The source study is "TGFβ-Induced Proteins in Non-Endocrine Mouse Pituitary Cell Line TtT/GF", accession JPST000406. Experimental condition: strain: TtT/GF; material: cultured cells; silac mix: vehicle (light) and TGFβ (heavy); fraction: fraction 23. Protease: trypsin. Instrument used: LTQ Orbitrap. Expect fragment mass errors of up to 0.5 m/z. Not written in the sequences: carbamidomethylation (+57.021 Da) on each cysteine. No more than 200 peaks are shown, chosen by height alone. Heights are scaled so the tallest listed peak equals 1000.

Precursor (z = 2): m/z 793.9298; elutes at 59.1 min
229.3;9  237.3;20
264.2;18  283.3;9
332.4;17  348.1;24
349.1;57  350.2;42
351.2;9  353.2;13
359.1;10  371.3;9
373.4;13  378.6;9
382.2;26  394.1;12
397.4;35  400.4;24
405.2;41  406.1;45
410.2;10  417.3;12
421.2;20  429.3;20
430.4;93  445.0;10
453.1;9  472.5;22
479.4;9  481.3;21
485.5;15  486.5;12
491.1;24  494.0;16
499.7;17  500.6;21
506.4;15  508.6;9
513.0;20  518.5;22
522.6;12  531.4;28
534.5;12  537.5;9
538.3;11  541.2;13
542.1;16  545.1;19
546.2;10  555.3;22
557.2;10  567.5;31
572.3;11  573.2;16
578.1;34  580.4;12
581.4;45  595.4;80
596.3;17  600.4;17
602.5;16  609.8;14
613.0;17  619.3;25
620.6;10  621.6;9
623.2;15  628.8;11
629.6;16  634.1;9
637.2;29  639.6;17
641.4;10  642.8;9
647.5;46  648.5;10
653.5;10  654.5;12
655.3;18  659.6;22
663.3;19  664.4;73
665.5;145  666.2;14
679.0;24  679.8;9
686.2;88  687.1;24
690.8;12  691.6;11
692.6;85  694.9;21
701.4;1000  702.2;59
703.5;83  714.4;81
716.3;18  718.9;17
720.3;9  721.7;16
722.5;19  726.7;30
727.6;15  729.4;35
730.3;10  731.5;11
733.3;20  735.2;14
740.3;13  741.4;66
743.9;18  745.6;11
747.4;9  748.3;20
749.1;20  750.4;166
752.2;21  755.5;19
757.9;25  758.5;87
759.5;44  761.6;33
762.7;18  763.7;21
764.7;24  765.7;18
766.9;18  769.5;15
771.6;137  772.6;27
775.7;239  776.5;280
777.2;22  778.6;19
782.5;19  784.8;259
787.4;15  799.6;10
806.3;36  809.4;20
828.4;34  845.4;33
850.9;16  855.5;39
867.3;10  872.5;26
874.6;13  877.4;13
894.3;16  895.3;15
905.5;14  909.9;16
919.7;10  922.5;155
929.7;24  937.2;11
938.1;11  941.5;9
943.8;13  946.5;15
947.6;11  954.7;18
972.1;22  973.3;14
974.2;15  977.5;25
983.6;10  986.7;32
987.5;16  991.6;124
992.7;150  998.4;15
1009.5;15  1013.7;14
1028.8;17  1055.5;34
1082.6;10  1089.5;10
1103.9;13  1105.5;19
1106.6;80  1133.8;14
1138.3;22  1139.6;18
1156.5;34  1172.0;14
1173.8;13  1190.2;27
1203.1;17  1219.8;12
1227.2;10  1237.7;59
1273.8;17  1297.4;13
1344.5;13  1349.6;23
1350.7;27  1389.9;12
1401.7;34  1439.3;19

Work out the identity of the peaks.
665.5 -> y7, 992.7 -> y10, 1106.6 -> y11, 1237.7 -> y12, 1350.7 -> y13, 481.3 -> b4, 595.4 -> b5, 922.5 -> b8, 647.5 -> y7-H2O, 806.3 -> b7-NH3, 664.4 -> a6, 991.6 -> a9, 784.8 -> parent-H2O²⁺, 596.3 -> b5 iso1, 648.5 -> y7-H2O iso1

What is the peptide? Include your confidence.
VHLMNPMVPGLTGSK(+6) [99%]

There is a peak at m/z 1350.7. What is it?
At m/z 1350.7 the ion is y13, which denotes the last 13 residues (LMNPMVPGLTGSK), charge 1+.